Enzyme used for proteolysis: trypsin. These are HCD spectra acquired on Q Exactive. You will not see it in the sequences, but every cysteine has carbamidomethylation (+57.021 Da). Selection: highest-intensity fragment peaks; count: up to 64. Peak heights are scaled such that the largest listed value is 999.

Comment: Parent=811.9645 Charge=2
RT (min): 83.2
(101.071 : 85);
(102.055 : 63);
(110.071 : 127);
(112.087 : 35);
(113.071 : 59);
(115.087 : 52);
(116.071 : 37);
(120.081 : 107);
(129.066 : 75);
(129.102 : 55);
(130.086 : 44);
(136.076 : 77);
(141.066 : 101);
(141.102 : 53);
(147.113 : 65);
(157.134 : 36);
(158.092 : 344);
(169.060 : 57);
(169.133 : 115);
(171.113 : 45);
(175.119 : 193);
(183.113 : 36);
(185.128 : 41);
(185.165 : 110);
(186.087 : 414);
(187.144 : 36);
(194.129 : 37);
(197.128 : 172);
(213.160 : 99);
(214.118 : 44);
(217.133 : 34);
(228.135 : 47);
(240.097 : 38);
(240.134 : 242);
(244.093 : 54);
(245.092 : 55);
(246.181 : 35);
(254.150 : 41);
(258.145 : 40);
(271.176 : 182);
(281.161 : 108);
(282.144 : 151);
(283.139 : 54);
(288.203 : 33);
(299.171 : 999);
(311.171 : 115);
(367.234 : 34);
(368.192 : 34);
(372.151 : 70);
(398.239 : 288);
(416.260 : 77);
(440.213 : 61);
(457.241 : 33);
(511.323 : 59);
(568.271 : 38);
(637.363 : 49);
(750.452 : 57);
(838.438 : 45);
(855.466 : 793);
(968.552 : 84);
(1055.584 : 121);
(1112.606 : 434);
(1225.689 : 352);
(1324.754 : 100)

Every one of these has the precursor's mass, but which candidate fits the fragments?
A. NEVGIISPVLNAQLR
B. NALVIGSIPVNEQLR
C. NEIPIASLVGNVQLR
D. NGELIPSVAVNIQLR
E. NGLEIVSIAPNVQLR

NALVIGSIPVNEQLR, choice B. b and y ions with a match: 4 for A, 13 for B, 4 for C, 3 for D and 3 for E.

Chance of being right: 99%
Ion assignments:
y1: 175.119
y2: 288.203
y3: 416.260
y7: 855.466
y8: 968.552
y9: 1055.584
y10: 1112.606
y11: 1225.689
y12: 1324.754
b2: 186.087
b3: 299.171
b4: 398.239
b5: 511.323
y7-NH3: 838.438
b2-NH3: 169.060
b3-H2O: 281.161
b3-NH3: 282.144
b7-H2O: 637.363
b8-H2O: 750.452
a2: 158.092
a3: 271.176
internal AL-CO: 157.134
internal PV-CO: 169.133
internal IG: 171.113
internal AL: 185.128
internal LV-CO: 185.165
internal PV: 197.128
internal LV: 213.160
internal VN: 214.118
internal IGS-H2O: 240.134
internal NE: 244.093
internal IGS: 258.145
internal PVN: 311.171
internal NEQ: 372.151
internal PVNE: 440.213
internal PVNEQ: 568.271
imm Q: 101.071
imm E: 102.055
imm R-NH3: 112.087